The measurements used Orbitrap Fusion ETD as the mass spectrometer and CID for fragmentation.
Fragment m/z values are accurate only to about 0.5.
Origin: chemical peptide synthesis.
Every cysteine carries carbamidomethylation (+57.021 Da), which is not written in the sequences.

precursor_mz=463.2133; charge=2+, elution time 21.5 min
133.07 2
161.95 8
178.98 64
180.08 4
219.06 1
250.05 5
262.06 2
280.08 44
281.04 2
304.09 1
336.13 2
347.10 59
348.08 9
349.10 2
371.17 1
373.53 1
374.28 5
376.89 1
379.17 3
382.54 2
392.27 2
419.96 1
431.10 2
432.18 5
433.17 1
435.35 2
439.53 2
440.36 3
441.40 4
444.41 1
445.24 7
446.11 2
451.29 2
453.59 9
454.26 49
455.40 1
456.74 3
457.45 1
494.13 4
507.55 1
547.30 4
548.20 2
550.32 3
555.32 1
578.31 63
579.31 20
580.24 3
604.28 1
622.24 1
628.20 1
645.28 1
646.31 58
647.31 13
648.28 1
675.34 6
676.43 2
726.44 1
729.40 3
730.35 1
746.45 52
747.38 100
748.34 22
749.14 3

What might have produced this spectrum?
RFGADVTC
Match confidence: very high, 99%

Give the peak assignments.
b7 = 747.38 | y1 = 178.98 | b6 = 646.31 | parent-H2O^2+ = 454.26 | y2 = 280.08 | b7 13C = 748.34 | b6 13C = 647.31 | b4 = 432.18 | y4 = 494.13 | y3 = 379.17 | b7-H2O = 729.40 | b4 13C = 433.17

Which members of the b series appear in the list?
b4, b6 and b7.

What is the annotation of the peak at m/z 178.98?
Peak m/z 178.98 -> y1: the last residue (C), charge 1+.

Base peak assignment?
At m/z 747.38 the ion is b7, which denotes the first 7 residues (RFGADVT), charge 1+.